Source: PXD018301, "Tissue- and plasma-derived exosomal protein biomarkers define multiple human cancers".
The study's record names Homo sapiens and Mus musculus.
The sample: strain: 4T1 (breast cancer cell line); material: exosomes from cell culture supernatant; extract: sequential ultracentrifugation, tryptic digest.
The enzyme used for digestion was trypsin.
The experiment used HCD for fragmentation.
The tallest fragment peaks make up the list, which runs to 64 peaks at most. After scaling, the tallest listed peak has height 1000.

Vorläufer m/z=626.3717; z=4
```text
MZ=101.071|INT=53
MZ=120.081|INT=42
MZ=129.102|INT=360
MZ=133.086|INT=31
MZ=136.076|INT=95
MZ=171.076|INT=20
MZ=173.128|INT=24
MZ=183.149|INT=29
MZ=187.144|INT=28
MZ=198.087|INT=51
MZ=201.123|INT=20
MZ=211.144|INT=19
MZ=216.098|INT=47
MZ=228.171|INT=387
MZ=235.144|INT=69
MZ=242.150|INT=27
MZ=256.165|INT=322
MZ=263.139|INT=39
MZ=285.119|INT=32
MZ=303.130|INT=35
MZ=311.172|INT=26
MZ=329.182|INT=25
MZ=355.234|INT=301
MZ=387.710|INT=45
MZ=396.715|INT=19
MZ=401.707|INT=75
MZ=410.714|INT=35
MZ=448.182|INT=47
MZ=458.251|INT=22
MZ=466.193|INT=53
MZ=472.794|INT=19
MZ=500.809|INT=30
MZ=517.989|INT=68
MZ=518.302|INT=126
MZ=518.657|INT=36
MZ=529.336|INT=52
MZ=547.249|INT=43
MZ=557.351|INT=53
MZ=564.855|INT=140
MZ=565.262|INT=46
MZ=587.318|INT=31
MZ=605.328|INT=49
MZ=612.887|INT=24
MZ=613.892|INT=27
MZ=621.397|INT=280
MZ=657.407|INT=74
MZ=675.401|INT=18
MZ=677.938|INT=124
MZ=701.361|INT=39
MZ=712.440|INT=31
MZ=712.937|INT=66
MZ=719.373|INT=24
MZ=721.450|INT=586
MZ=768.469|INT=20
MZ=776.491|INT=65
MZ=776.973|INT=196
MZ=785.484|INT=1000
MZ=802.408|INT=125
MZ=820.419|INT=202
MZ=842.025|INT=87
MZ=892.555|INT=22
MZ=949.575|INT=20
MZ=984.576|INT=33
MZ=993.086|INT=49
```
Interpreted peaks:
| m/z | ion |
|---|---|
| 785.48 | y14^2 |
| 721.45 | y13^2 |
| 228.17 | a2 |
| 129.10 | a1 |
| 256.17 | b2 |
| 355.23 | b3 |
| 621.40 | y11^2 |
| 820.42 | b7 |
| 776.97 | y14-NH3^2 |
| 564.86 | y10^2 |
| 802.41 | b7-H2O |
| 677.94 | y12^2 |
| 136.08 | imm. Y |
| 842.03 | y15^2 |
| 235.14 | int. VY-CO |
| 712.94 | y13-NH3^2 |
| 466.19 | int. YSNT |
| 101.07 | imm. Q |
| 529.34 | y9^2 |
| 198.09 | int. NT-H2O |
| 605.33 | b5 |
| 993.09 | y18^2 |
| 216.10 | int. NT |
| 263.14 | int. VY |
| 701.36 | b6-H2O |
| 303.13 | int. SNT |
| 984.58 | y18-NH3^2 |
| 285.12 | int. SNT-H2O |
| 587.32 | b5-H2O |
| 242.15 | int. IQ |
| 311.17 | int. NTI-H2O |
| 329.18 | int. NTI |
| 173.13 | int. SI-CO |
| 719.37 | b6 |
| 612.89 | y11-NH3^2 |
| 458.25 | int. MGRL |
| 892.56 | y16^2 |
| 201.12 | int. SI |
| 949.58 | y17^2 |
| 472.79 | y8^2 |
| 675.40 | y6 |
Best candidate: (cam)-VVVYSNTIQSIIAIIRAMGRLK [likely]